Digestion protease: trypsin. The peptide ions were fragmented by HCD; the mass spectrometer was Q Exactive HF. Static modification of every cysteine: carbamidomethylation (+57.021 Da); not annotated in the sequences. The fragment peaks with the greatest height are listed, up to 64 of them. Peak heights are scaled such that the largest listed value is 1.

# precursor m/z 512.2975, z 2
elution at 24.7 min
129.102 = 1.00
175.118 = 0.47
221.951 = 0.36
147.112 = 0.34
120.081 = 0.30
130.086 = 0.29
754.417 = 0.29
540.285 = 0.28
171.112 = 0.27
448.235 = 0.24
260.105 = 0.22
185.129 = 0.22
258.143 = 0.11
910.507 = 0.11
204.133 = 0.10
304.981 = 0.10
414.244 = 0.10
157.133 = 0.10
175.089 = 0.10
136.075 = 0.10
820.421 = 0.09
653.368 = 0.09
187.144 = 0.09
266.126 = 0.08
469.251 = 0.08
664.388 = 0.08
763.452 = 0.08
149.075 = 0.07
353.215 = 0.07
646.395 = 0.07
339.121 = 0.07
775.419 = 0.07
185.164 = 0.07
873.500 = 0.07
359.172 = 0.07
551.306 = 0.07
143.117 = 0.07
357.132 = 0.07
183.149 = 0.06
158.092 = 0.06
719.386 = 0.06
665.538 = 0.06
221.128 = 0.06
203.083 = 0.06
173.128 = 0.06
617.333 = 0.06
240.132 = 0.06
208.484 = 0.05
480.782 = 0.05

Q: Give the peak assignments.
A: 147.112: y1, 469.251: y4, 540.285: y5, 653.368: y6, 754.417: y7, 910.507: y9, 171.112: b2, 129.102: y1-H2O, 130.086: y1-NH3, 258.143: y2-NH3, 353.215: b4-H2O, 143.117: a2, 266.126: AGH internal

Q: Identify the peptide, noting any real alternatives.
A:
1. IGVTLAGHQK (99%)

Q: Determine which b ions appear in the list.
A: b2.

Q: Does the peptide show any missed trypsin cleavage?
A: None.